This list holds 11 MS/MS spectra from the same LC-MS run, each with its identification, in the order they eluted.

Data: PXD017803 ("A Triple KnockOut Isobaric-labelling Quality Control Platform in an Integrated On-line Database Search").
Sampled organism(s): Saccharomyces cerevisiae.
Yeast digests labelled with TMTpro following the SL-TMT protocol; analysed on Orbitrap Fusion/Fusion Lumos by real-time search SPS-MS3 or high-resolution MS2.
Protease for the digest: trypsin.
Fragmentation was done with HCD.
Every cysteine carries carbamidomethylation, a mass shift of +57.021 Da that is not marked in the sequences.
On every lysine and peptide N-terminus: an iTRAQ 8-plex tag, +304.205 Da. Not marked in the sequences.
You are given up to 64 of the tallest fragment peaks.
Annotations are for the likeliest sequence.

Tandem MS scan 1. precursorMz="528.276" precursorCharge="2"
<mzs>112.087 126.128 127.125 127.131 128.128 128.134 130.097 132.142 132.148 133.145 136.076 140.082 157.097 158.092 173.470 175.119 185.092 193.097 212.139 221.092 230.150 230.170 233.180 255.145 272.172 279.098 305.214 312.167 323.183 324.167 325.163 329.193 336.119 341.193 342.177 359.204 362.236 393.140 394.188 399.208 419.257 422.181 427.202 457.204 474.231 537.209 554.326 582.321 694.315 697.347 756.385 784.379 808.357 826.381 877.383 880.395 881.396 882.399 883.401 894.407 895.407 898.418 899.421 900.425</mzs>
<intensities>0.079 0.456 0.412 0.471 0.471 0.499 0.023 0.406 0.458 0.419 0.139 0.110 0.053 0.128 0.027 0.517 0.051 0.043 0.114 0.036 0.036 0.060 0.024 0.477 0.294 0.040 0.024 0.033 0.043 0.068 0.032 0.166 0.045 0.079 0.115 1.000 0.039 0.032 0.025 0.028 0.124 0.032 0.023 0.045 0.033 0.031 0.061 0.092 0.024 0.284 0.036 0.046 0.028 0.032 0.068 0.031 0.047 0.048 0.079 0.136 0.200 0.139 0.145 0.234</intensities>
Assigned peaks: {"112.087": "imm(R-17)", "136.076": "imm(Y)", "158.092": "y1-17", "175.119": "y1", "255.145": "y2-17", "272.172": "y2", "305.214": "whole tag", "336.119": "internal-GYD", "341.193": "y3-18", "342.177": "y3-17", "359.204": "y3", "362.236": "b1", "419.257": "b2", "457.204": "y4-17", "474.231": "y4", "554.326": "a3", "582.321": "b3", "694.315": "y6", "697.347": "b4", "756.385": "a5", "784.379": "b5"}
Possible sequences:
* GGYDSPR [0.99]
Mods: only the fixed ones | Formula: C38[13C]7H70N13[15N]O15 | Protein: Serine/arginine (SR)-type shuttling mRNA binding protein NPL3 (NPL3, Q01560) | Order not shown by the fragments: none

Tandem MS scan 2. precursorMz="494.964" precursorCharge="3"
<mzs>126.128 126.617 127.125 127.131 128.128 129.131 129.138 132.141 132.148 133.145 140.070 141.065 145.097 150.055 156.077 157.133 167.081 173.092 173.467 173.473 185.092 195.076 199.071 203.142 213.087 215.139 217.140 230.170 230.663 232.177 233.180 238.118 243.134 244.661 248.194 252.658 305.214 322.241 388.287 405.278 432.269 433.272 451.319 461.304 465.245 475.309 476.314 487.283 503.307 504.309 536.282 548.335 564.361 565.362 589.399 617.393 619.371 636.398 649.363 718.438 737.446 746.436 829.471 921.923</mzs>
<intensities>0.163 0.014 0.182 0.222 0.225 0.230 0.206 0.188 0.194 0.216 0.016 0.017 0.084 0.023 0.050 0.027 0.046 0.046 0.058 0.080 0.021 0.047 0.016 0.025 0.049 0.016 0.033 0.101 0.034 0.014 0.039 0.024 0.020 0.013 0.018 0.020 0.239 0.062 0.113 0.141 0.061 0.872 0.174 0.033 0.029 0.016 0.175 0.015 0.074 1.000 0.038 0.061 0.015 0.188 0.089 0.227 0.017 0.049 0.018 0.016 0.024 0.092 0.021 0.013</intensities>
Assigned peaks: {"145.097": "internal-TA-28", "173.092": "internal-TA", "215.139": "internal-IE-28", "243.134": "internal-IE", "305.214": "whole tag", "405.278": "a1", "433.272": "b1", "451.319": "y1", "476.314": "a2", "487.283": "b2-17", "504.309": "b2", "548.335": "y2-17", "565.362": "y2", "589.399": "a3", "617.393": "b3", "619.371": "y3-17", "636.398": "y3", "718.438": "a4", "737.446": "y4", "746.436": "b4", "829.471": "b5-18"}
Possible sequences:
* QAIETANK [0.99]
Mods: only the fixed ones | Formula: C50[13C]14H111N17[15N]2O20 | Protein: Import motor subunit, mitochondrial (SSC1, P0CS90) | Order not shown by the fragments: none

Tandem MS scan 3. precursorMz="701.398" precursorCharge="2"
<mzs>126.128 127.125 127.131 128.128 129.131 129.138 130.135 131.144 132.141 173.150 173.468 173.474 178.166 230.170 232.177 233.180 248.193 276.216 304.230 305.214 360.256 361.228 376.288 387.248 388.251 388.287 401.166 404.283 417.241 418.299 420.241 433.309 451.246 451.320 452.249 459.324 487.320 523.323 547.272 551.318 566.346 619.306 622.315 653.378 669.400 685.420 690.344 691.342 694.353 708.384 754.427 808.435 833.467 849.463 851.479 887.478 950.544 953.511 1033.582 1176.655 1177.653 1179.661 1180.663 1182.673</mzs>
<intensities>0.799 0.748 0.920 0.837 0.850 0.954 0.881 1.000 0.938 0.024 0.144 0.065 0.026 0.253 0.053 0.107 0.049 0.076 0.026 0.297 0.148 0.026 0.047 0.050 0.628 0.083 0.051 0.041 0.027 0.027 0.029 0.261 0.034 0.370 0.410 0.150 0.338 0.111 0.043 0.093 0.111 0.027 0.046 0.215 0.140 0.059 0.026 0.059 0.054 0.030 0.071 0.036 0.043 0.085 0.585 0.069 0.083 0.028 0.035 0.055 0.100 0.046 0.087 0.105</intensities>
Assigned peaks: {"305.214": "whole tag", "417.241": "y5-18(2+)", "433.309": "y1-18", "451.320": "y1", "452.249": "b1", "487.320": "b2-64", "523.323": "a2", "551.318": "b2", "566.346": "y2", "653.378": "y3", "669.400": "p-64(2+)", "685.420": "b4-64", "754.427": "y4", "833.467": "y5-18", "851.479": "y5", "887.478": "b6-64", "950.544": "y6"}
Possible sequences:
* M(+15.99)VPTSDK [0.90]
Mods: oxidation on M1 | Formula: C46[13C]14H104N14[15N]2O19S | Protein: Elongation factor 2 (EFT1, P32324) | Order not shown by the fragments: none

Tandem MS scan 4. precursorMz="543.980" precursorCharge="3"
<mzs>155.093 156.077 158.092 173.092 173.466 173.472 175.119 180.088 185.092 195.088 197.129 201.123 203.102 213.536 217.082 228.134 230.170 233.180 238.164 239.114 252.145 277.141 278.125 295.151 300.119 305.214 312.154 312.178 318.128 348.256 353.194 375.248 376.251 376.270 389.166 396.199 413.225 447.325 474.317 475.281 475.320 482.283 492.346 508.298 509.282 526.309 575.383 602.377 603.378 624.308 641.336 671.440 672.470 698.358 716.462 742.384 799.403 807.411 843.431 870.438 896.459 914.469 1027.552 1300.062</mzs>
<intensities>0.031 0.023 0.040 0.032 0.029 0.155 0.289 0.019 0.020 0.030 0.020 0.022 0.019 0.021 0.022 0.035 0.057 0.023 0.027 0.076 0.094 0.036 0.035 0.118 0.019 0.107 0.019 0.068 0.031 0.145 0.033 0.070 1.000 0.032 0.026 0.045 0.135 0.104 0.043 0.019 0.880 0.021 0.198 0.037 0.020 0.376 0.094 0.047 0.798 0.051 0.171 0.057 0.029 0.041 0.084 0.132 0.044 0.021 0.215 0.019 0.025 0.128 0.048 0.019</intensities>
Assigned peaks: {"158.092": "y1-17", "173.092": "internal-AT", "175.119": "y1", "185.092": "internal-TT-18", "203.102": "internal-TT", "217.082": "internal-TD", "228.134": "internal-VQ", "239.114": "internal-TH", "295.151": "y2-17", "300.119": "internal-TTD-18", "305.214": "whole tag", "312.178": "y2", "318.128": "internal-TTD", "348.256": "a1", "376.251": "b1", "389.166": "internal-ATTD", "396.199": "y3-17", "413.225": "y3", "447.325": "a2", "475.320": "b2", "508.298": "y4-18", "509.282": "y4-17", "526.309": "y4", "575.383": "a3", "603.378": "b3", "624.308": "y5-17", "641.336": "y5", "716.462": "b4", "742.384": "y6", "843.431": "y7", "896.459": "y8-18", "914.469": "y8", "1027.552": "y9"}
Possible sequences:
* AVQLATTDLTHR [0.99]
Mods: only the fixed ones | Formula: C63[13C]7H120N21[15N]O22 | Protein: Transcriptional modulator WTM2 (WTM2, Q12206) | Order not shown by the fragments: none

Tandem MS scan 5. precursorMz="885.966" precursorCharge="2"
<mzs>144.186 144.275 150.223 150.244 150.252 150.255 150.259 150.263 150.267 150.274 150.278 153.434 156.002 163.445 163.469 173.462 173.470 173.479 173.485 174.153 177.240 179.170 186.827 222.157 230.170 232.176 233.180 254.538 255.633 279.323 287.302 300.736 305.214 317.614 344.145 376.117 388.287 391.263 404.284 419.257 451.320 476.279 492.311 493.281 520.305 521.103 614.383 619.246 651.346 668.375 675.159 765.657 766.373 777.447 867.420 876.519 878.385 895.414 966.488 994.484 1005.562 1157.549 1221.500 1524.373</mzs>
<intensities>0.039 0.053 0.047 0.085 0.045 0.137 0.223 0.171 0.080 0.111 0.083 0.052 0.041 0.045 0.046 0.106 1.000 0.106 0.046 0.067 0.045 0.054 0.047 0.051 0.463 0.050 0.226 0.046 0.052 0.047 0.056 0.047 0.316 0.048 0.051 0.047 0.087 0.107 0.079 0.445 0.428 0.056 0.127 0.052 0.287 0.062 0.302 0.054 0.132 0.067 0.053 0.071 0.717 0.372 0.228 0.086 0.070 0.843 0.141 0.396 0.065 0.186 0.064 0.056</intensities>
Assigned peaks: {"305.214": "whole tag", "344.145": "internal-DEV", "376.117": "internal-MDE", "391.263": "a1", "419.257": "b1", "451.320": "y1", "492.311": "a2", "520.305": "b2", "614.383": "y2", "651.346": "b3", "766.373": "b4", "777.447": "y3", "867.420": "a5", "876.519": "y4", "878.385": "b5-17", "895.414": "b5", "966.488": "a6", "994.484": "b6", "1005.562": "y5", "1157.549": "b7"}
Possible sequences:
* NTMDEVYYK [0.99]
Mods: only the fixed ones | Formula: C65[13C]14H123N17[15N]2O24S | Protein: Rab GDP-dissociation inhibitor (GDI1, P39958) | Order not shown by the fragments: none

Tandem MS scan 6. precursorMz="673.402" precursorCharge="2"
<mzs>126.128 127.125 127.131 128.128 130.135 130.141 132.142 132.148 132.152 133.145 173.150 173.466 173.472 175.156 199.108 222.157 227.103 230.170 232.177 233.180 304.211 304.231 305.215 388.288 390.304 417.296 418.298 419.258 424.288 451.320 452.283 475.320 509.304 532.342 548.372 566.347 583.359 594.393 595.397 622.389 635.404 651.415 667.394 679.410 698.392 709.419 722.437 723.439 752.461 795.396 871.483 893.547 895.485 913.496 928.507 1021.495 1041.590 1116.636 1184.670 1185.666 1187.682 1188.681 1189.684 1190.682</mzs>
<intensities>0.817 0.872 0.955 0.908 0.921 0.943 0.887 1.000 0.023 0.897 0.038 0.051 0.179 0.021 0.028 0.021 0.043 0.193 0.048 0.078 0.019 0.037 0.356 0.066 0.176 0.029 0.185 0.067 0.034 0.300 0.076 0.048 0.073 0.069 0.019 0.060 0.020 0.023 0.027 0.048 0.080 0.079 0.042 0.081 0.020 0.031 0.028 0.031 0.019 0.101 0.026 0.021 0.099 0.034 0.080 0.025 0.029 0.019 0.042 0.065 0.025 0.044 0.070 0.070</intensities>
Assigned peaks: {"305.215": "whole tag", "390.304": "a1", "418.298": "b1", "451.320": "y1", "475.320": "b2", "532.342": "b3", "566.347": "y2", "651.415": "a4", "667.394": "y3", "679.410": "b4", "871.483": "y5", "895.485": "b6", "928.507": "y6"}
Possible sequences:
* LGGFTDK [0.90]
Mods: only the fixed ones | Formula: C47[13C]14H100N14[15N]2O17 | Protein: 6-phosphogluconate dehydrogenase, decarboxylating 1 (GND1, P38720) | Order not shown by the fragments: none

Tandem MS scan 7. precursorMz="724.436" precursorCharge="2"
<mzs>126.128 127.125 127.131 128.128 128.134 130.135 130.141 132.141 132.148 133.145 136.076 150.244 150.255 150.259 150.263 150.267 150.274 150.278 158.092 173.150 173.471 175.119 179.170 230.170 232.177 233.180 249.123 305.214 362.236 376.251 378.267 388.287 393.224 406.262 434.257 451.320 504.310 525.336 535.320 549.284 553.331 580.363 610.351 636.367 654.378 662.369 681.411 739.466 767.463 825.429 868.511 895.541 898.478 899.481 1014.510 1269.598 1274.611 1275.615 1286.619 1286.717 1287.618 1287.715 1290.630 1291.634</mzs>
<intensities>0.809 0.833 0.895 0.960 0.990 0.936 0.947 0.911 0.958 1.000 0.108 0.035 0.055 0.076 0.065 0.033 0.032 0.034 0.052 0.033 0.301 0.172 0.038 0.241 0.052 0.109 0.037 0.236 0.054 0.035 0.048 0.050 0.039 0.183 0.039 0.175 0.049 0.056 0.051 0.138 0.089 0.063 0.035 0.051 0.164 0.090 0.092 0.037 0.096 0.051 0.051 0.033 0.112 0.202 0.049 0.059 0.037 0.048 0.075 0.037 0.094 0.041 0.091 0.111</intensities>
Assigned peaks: {"305.214": "whole tag", "378.267": "a1", "406.262": "b1", "451.320": "y1", "525.336": "a2", "535.320": "b2-18", "553.331": "b2", "580.363": "y2", "636.367": "b3-18", "654.378": "b3", "681.411": "y3", "739.466": "a4", "767.463": "b4", "868.511": "b5", "895.541": "y5"}
Possible sequences:
* TFTLTEK [0.90]
Mods: only the fixed ones | Formula: C52[13C]14H110N14[15N]2O19 | Protein: Chromatin structure-remodeling complex subunit RSC7 (NPL6, P32832) | Order not shown by the fragments: none

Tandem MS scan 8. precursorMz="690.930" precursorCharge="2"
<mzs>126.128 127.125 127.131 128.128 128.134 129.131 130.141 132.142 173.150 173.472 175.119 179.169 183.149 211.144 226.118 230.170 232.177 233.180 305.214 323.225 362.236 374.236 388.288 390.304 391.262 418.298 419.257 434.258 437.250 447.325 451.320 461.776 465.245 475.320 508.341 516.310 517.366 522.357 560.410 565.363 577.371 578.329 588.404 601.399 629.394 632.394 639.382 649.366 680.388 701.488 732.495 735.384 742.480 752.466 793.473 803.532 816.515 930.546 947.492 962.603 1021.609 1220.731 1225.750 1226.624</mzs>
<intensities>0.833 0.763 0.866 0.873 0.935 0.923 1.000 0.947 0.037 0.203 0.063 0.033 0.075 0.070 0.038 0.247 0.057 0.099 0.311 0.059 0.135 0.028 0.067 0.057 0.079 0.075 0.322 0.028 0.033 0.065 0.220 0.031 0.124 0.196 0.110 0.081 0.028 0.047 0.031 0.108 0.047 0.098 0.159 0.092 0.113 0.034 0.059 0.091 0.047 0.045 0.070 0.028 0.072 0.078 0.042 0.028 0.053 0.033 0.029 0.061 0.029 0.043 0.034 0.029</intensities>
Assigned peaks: {"305.214": "whole tag", "391.262": "a1", "419.257": "b1", "451.320": "y1", "508.341": "y2", "516.310": "b2", "601.399": "a3", "629.394": "b3", "639.382": "y3", "742.480": "b4", "752.466": "y4", "930.546": "b6", "962.603": "y6"}
Possible sequences:
* NPILMGK [0.90]
Mods: only the fixed ones | Formula: C48[13C]14H109N15[15N]2O15S | Protein: FACT complex subunit SPT16 (SPT16, P32558) | Order not shown by the fragments: none

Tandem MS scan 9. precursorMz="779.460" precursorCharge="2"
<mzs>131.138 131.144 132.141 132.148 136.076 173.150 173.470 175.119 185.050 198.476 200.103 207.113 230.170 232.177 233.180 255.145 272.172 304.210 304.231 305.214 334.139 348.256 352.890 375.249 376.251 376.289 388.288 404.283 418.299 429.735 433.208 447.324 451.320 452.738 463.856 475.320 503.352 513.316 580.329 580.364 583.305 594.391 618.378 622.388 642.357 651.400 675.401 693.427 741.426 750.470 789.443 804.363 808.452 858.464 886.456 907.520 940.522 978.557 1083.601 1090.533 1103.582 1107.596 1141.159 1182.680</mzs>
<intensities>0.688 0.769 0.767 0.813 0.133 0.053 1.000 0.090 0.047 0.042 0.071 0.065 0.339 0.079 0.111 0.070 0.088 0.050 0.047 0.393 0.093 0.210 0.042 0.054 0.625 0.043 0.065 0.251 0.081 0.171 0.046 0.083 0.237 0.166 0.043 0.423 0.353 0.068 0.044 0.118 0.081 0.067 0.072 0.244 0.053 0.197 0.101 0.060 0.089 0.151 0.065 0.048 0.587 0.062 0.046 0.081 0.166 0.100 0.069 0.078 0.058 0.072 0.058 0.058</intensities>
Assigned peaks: {"305.214": "whole tag", "334.139": "internal-FAD", "348.256": "a1", "376.251": "b1", "433.208": "internal-VFAD", "447.324": "a2", "451.320": "y1", "475.320": "b2", "580.364": "y2", "594.391": "a3", "622.388": "b3", "651.400": "y3", "693.427": "b4", "750.470": "y4", "808.452": "b5", "907.520": "b6", "978.557": "b7", "1083.601": "y7", "1107.596": "b8", "1182.680": "y8"}
Possible sequences:
* AVFADVAEK [0.99]
Mods: only the fixed ones | Formula: C57[13C]14H116N16[15N]2O20 | Protein: Nucleoporin NUP116/NSP116 (NUP116, Q02630) | Order not shown by the fragments: none

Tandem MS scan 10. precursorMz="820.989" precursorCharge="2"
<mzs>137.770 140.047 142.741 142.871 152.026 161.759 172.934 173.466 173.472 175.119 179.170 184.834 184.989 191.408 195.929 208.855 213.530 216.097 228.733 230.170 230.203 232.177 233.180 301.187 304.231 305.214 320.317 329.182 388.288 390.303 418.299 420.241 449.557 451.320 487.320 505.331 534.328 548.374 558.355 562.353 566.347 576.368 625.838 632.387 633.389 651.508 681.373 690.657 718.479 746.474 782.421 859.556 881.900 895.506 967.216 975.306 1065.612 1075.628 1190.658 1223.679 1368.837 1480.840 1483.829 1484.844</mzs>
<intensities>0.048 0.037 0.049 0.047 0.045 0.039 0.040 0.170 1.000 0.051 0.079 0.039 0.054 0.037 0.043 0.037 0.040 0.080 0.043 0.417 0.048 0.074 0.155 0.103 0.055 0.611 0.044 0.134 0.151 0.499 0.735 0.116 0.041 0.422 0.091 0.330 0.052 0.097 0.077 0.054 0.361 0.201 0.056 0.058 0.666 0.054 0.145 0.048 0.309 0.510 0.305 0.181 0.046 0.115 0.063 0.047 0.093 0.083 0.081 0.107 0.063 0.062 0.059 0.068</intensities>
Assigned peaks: {"216.097": "internal-SAG", "305.214": "whole tag", "329.182": "internal-SAGI", "390.303": "a1", "418.299": "b1", "451.320": "y1", "487.320": "b2-18", "505.331": "b2", "548.374": "a3", "558.355": "b3-18", "566.347": "y2", "576.368": "b3", "633.389": "b4", "681.373": "y3", "718.479": "a5", "746.474": "b5", "782.421": "y4", "859.556": "b6", "895.506": "y5", "1065.612": "y7", "1075.628": "b8", "1190.658": "b9", "1223.679": "y9"}
Possible sequences:
* ISAGIITDDK [0.99]
Mods: only the fixed ones | Formula: C58[13C]14H125N17[15N]2O23 | Protein: Ceramide-binding protein SVF1 (SVF1, Q05515) | Order not shown by the fragments: none

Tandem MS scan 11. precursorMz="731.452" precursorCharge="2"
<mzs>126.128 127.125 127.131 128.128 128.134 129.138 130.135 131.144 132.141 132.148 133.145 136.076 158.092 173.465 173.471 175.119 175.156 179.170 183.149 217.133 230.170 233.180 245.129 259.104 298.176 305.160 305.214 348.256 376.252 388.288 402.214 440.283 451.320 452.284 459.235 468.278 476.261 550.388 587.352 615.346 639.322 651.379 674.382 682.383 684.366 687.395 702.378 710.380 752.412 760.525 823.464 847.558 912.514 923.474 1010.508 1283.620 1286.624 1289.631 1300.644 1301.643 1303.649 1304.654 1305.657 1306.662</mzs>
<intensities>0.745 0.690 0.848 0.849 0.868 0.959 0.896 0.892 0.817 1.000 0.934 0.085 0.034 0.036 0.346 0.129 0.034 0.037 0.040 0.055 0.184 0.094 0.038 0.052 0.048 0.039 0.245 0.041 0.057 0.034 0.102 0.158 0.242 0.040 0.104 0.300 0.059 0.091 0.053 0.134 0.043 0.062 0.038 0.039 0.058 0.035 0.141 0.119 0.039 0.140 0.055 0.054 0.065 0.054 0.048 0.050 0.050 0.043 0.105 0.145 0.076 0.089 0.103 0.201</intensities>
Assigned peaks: {"136.076": "imm(Y)", "305.214": "whole tag", "440.283": "a1", "451.320": "y1", "468.278": "b1", "550.388": "y2", "587.352": "a2", "615.346": "b2", "674.382": "a3", "684.366": "b3-18", "702.378": "b3", "760.525": "y4", "847.558": "y5", "912.514": "b5"}
Possible sequences:
* YFSPIVK [0.90]
Mods: only the fixed ones | Formula: C57[13C]14H112N14[15N]2O16 | Protein: Pumilio homology domain family member 6 (PUF6, Q04373) | Order not shown by the fragments: P4-I5